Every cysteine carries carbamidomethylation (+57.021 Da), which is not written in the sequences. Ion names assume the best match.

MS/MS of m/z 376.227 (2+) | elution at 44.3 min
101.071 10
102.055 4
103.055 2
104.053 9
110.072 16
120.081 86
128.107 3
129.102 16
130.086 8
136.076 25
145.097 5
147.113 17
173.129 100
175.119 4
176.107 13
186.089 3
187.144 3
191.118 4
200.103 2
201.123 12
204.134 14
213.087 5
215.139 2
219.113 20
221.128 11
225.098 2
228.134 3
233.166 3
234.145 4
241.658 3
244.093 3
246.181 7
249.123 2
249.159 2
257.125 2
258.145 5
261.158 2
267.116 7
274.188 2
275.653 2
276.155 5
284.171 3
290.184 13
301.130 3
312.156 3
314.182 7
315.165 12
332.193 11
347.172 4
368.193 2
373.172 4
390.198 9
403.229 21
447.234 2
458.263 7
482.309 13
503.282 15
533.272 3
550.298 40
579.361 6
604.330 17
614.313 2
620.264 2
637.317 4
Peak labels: none made
Best match: unidentified
Observed mass: 750.439 Da

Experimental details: Proteins were cut into peptides with trypsin. The peptide ions were fragmented by HCD.